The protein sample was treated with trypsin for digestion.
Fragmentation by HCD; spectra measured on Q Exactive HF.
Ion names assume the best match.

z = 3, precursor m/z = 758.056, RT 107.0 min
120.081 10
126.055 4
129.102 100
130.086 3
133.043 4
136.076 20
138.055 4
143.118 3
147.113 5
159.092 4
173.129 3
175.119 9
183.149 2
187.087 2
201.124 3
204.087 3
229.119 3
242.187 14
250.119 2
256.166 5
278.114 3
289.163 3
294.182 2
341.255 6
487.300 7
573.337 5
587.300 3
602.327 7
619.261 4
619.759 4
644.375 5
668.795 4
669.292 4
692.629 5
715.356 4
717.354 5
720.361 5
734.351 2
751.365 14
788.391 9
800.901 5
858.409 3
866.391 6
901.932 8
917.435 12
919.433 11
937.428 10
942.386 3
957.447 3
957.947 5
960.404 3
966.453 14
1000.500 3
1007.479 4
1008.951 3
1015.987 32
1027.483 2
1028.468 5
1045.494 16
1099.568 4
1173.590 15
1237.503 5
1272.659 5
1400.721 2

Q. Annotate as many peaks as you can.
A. y1 at 175.119, y2 at 289.163, y4 at 487.300, y5 at 602.327, y6 at 717.354, y7 at 788.391, y8 at 917.435, y9 at 1045.494, y10 at 1173.590, y10^2+ at 587.300, y11 at 1272.659, y12 at 1400.721, y14^2+ at 800.901, y15^2+ at 858.409, y16^2+ at 901.932, y17^2+ at 966.453, y18^2+ at 1015.987, y19^3+ at 720.361, b2 at 242.187, b3 at 341.255, b9 at 1000.500, b10 at 1099.568, y9-18 at 1027.483, y9-17 at 1028.468, y17-18^2+ at 957.447, y17-17^2+ at 957.947, y18-17^2+ at 1007.479, internal VE-28 at 201.124, internal VE at 229.119

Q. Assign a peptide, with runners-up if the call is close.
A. LKVESDAEQVKQEADDVVNR (99%)